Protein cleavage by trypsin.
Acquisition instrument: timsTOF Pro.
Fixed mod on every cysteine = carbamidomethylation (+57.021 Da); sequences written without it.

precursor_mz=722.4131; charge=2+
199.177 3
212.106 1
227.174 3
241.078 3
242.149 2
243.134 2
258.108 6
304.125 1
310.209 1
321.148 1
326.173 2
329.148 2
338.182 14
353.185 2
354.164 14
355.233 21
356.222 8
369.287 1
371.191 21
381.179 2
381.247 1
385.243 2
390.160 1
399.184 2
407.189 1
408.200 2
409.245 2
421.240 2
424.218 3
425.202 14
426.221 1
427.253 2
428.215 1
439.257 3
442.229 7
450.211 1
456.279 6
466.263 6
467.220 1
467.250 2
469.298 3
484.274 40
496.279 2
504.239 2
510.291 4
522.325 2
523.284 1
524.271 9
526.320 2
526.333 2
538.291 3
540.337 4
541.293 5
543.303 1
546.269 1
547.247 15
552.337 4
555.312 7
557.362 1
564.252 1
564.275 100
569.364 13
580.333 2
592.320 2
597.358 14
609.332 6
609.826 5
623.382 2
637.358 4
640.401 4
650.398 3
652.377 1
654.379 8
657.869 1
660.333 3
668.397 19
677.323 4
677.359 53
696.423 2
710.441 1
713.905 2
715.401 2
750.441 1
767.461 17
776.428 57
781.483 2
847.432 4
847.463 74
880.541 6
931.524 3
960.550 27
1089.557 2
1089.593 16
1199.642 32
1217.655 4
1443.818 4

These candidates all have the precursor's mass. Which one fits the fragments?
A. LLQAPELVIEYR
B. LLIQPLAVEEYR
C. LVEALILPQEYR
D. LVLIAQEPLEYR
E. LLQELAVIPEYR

Option E: LLQELAVIPEYR. Matched ions (b and y): 8 for A, 5 for B, 3 for C, 4 for D and 17 for E.

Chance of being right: 99%
Peak identities: 199.177: a2; 227.174: b2; 242.149: int. LQ; 243.134: int. EL; 258.108: int. QE; 310.209: int. VIP; 338.182: y2; 355.233: b3; 371.191: int. LQE; 381.247: int. AVIP; 439.257: int. VIPE; 442.229: int. QELA; 456.279: a4; 466.263: b4-H2O; 467.220: y3; 467.250: b4-NH3; 484.274: b4; 546.269: y4-H2O; 547.247: y4-NH3; 564.275: y4; 569.364: a5; 580.333: b5-NH3; 597.358: b5; 609.332: y10²⁺; 640.401: a6; 660.333: y5-NH3; 668.397: b6; 677.359: y5; 713.905: p-NH3²⁺; 750.441: b7-NH3; 767.461: b7; 776.428: y6; 847.463: y7; 880.541: b8; 960.550: y8; 1089.593: y9; 1199.642: y10-H2O; 1217.655: y10; 1443.818: p